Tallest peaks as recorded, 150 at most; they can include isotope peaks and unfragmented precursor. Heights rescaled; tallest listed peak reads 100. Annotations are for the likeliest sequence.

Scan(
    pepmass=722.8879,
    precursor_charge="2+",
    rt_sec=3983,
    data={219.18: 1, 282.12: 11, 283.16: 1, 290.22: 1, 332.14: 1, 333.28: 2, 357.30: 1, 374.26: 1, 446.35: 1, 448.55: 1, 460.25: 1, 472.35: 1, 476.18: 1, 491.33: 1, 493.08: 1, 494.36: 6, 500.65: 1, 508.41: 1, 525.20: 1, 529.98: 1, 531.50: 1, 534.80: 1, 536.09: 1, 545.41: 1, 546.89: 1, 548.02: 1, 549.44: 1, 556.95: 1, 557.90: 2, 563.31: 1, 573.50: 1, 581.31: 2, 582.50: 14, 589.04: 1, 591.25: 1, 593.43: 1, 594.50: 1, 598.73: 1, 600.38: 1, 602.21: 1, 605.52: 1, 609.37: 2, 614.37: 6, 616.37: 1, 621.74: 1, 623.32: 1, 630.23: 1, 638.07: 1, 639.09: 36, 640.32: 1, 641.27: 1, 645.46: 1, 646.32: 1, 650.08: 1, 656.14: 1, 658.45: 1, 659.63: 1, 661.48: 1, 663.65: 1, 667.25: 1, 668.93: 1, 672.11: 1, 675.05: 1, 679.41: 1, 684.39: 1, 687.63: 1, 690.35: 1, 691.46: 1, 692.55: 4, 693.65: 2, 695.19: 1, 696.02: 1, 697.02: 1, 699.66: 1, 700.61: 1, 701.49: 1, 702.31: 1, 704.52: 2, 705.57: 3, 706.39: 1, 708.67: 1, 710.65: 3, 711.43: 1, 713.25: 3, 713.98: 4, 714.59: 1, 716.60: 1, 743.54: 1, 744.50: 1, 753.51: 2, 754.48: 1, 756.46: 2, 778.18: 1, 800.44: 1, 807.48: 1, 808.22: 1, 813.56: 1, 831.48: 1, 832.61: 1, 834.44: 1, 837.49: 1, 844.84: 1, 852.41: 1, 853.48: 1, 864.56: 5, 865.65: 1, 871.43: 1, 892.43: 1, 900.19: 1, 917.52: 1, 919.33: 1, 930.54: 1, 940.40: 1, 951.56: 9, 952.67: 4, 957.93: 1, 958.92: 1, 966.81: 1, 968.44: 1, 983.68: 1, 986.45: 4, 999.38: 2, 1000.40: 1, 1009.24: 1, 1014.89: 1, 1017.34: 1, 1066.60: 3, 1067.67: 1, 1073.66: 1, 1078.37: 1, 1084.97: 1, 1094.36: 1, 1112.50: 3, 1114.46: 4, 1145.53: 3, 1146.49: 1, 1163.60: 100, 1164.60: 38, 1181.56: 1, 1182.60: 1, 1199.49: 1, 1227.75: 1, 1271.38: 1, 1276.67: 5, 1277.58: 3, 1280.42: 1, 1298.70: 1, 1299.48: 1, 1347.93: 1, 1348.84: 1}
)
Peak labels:
333.28 → y3
692.55 → y6
864.56 → y8
951.56 → y9
1066.60 → y10
1163.60 → y11
582.50 → y11++
1276.67 → y12
639.09 → y12++
282.12 → b3
494.36 → b5
753.51 → b8
999.38 → b10
1112.50 → b11
1145.53 → y11-H2O
713.98 → p-H2O++
693.65 → y6 isotope
754.48 → b8 isotope
865.65 → y8 isotope
952.67 → y9 isotope
1000.40 → b10 isotope
1067.67 → y10 isotope
1146.49 → y11-H2O isotope
1164.60 → y11 isotope
1277.58 → y12 isotope
Call: PALPDSGDVFISVK (secure)
PTMs: none; Chemical formula: C66H105N15O21; Monoisotopic mass: 1443.7609 Da; Error: +0.2 ppm; Matched intensity: 71%; Neutral mass: 1443.761 Da; Order not fixed by the main ion series: P1-A2, G7-D8, V9-F10, S12-K14

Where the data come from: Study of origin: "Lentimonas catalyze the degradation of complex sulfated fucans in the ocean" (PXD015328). Cells harvested mid-exponential, washed, sonicated for soluble proteins; 15 µg separated by SDS-PAGE, lanes cut into ten slices, trypsin in-gel digestion; nanoACQUITY UPLC C18 reversed-phase coupled to LTQ-Orbitrap MS/MS. Digestion: trypsin. Note that the data were acquired on LTQ Orbitrap with CID fragmentation. The fragment scans are low resolution (about ±0.5 m/z).